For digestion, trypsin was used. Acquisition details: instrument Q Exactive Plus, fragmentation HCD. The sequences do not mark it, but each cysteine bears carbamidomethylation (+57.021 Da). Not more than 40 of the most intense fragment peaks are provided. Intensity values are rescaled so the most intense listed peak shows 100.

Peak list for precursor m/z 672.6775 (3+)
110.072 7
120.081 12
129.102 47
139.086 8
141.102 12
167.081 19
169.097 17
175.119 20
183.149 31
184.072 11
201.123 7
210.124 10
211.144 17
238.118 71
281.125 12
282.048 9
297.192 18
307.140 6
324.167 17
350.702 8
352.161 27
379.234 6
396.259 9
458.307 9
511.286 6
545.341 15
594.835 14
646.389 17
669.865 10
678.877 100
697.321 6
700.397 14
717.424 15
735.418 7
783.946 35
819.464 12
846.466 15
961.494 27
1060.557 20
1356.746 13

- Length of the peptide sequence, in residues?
  The peptide is 20 residues long.

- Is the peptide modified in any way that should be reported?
  Yep: phosphorylation on S3.

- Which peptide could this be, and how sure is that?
  GGS(ph)PAPLPAKVDEATSGLIR (secure)

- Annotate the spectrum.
  y13++ 678.877
y15++ 783.946
PL-CO internal 183.149
b5-H3PO4 352.161
y9 961.494
y10 1060.557
y1 175.119
PAK internal 297.192
y6 646.389
PA internal 169.097
PL internal 211.144
y7 717.424
y8 846.466
y5 545.341
y11++ 594.835
y7-NH3 700.397
y13 1356.746
y16++ 819.464
b4-H3PO4 281.125
PA-CO internal 141.102
b3-H3PO4 184.072
PAKV internal 396.259
b3 282.048
y4 458.307
y7-NH3++ 350.702
y14++ 735.418
PAPL internal 379.234
PAKVD internal 511.286

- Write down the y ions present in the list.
  y1, y4, y5, y6, y7, y8, y9, y10, y11, y13, y14, y15 and y16.